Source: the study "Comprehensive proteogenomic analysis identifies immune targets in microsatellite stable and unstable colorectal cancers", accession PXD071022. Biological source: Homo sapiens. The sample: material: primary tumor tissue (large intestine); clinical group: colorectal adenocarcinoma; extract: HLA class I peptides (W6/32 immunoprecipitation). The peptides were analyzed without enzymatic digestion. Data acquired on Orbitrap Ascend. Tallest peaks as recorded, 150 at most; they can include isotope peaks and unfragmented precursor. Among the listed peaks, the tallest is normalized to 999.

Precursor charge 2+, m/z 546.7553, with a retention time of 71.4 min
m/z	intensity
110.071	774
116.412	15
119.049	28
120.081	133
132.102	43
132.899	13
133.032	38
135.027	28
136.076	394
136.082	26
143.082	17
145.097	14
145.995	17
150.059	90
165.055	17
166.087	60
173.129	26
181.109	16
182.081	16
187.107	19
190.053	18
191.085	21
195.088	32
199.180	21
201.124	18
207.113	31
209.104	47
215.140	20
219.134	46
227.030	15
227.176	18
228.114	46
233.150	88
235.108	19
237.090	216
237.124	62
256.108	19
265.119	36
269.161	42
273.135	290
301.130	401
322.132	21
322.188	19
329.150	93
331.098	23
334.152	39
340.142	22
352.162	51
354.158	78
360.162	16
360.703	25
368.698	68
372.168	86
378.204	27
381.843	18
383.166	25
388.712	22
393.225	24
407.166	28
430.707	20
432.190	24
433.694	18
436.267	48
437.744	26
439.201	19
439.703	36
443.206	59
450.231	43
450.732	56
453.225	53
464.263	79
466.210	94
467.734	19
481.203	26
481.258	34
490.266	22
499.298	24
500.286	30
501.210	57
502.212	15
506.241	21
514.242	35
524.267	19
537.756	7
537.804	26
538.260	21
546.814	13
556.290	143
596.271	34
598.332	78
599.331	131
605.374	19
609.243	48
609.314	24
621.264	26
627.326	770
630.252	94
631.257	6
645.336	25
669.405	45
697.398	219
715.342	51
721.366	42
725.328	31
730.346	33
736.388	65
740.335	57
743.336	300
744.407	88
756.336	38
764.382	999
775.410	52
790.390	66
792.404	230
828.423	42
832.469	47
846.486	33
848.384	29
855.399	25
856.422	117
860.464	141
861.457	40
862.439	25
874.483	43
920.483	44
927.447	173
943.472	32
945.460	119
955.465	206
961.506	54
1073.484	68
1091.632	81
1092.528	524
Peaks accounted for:
  150.059 y1
  237.090 y2
  235.108 b2
  372.168 b3
  501.210 b4
  630.252 b5
  743.336 b6
  856.422 b7
  354.158 b3-H2O
  725.328 b6-H2O
  207.113 a2
  715.342 a6
  828.423 a7
  110.071 immonium H
  120.081 immonium F
  502.212 b4 M+1
  631.257 b5 M+1
Top hit: FSHEEILSM
ID confidence: tentative
Competing matches: FSHEEIISM [tentative]
Apparently also in the isolation window: HYAALAHYF (2+, m/z 546.77): y1 166.087, b2 301.130, y2 329.150, b4 443.206, y3 466.210, b5 556.290, b6 627.326, y6 721.366, b7 764.382, y7 792.404, b8 927.447, y8 955.465